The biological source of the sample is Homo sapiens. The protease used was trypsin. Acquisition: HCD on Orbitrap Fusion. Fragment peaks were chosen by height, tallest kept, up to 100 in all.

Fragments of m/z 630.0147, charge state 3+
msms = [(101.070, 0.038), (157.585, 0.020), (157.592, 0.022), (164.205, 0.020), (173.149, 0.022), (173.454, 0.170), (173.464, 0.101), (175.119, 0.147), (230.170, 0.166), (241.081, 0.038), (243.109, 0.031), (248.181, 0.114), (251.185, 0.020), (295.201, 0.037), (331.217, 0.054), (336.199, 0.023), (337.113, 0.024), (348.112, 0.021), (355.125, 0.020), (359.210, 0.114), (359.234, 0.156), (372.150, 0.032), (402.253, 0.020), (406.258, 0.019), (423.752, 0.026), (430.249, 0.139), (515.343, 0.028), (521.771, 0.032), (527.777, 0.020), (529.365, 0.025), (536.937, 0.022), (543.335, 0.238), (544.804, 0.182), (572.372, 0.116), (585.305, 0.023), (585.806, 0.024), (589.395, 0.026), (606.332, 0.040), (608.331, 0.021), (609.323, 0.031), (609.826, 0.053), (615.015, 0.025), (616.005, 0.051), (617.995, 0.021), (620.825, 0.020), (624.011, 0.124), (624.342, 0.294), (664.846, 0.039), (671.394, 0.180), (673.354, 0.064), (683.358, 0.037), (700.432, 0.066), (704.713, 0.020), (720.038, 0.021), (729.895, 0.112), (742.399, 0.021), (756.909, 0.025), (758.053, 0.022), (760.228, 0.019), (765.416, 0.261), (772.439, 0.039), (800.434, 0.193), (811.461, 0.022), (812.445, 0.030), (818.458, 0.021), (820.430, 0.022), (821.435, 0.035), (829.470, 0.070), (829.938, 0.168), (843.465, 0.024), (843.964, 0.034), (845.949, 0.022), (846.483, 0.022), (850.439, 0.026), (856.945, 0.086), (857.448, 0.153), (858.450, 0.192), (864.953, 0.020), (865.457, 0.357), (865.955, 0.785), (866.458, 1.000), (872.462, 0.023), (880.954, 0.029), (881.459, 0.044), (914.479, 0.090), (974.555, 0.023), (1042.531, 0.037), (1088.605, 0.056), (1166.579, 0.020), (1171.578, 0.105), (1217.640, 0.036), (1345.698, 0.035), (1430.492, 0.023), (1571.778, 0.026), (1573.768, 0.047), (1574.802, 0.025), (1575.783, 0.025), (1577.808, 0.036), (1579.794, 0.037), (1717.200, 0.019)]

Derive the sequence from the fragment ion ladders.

Precursor m/z 630.0147 at 3+ works out to 1887.022 Da neutral mass.

y ions in order from the C-terminus, measured from water plus a proton (19.018):
y1 175.119: +156.101 = R
y3 589.395: +414.276 = maybe G + K(+229.16); order not shown
y 974.555: +385.160 = a gap (residues unknown)
y 1088.605: +114.050 = N
y 1217.640: +129.035 = E
y 1345.698: +128.058 = Q
Difference between MH+ and the last y ion: 542.33 = a gap (residues unknown)

The b series goes from the N-terminus, and its starting value is a proton (1.007):
b1 359.210: +358.203 = E with the terminal +229.16
b2 430.249: +71.039 = A
b3 543.335: +113.086 = L/I
b4 671.394: +128.059 = Q
b5 800.434: +129.040 = E
b6 914.479: +114.045 = N
b7 1042.531: +128.052 = Q
b8 1171.578: +129.047 = E

Between the cleavages of b 1171.578 and y 589.395, by the precursor mass: 128.06 = Q

Combined: [+229.1629]-EALQENQEQ[414.276]R. These steps give only the mass of each gap. Leu and Ile weigh the same, so both are written L.

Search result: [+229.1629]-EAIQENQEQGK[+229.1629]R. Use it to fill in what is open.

414.276 Da is GK[+229.1629], whose residues add up to 414.279.
The whole peptide comes to 1887.022 Da, against 1887.022 measured.

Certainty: 99%
What each peak is: 101.07 [Q immonium]; 175.12 [y1]; 230.17 [intact tag]; 243.11 [internal NQ]; 295.20 [y3++]; 331.22 [a1]; 359.21 [b1]; 359.23 [y4++]; 372.15 [internal QEN]; 402.25 [a2]; 423.75 [y5++]; 430.25 [b2]; 515.34 [a3]; 543.34 [b3]; 544.80 [y7++]; 572.37 [y3-NH3]; 589.40 [y3]; 609.32 [y8++]; 624.01 [precursor-H2O+++]; 624.34 [precursor-NH3+++]; 664.85 [y9-NH3++]; 671.39 [b4]; 673.35 [y9++]; 700.43 [y4-NH3]; 729.90 [y10++]; 756.91 [y11-NH3++]; 765.42 [y11++]; 772.44 [a5]; 800.43 [b5]; 829.47 [y5-NH3]; 857.45 [b11++]; 914.48 [b6]; 974.56 [y6]; 1042.53 [b7]; 1088.61 [y7]; 1171.58 [b8]; 1217.64 [y8]; 1345.70 [y9]